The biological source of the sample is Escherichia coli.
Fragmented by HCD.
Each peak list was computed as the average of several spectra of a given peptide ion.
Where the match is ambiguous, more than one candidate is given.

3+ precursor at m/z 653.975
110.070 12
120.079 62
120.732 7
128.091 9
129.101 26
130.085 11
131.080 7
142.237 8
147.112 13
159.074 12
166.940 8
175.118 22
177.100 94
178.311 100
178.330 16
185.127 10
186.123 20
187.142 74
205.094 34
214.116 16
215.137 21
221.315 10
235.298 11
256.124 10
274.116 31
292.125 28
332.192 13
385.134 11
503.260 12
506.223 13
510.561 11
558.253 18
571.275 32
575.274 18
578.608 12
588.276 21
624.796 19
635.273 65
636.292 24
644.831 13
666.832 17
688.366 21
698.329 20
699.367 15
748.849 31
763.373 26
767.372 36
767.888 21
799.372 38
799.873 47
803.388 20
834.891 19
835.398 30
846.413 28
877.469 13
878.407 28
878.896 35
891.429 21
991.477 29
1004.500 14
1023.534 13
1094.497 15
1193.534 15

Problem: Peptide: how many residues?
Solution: 17 amino acid residues.

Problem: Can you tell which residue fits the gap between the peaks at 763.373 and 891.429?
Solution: The match is glutamine (Q): gap 128.056, residue mass 128.059.

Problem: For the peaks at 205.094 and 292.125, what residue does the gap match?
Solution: They sit 87.031 apart, and that matches serine (S) (residue mass 87.032).

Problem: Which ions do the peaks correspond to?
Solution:
175.12  y1
635.27  y5
763.37  y6
891.43  y7
1004.50  y8
624.80  y10++
698.33  y11++
748.85  y12++
799.37  y13++
834.89  y14++
878.41  y15++
205.09  b2
292.13  b3
571.28  y5-CH4SO
699.37  y6-CH4SO
767.37  y13-CH4SO++
846.41  y15-CH4SO++
274.12  b3-H2O
177.10  a2
120.08  immonium F
799.87  y13++ iso1
835.40  y14++ iso1
878.90  y15++ iso1

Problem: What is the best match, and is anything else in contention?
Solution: GFSATTFDELQKPM(ox)SER (prob. 0.99)

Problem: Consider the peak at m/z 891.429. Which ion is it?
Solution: m/z 891.429 is due to y7, that is, the last 7 residues (QKPMSER), charge 1+.

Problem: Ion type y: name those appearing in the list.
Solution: y1, y5, y6, y7, y8, y10, y11, y12, y13, y14 and y15.

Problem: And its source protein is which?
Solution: Probable deoxycholate-binding periplasmic protein YgiS (ygiS, Q46863), residues 342 to 358.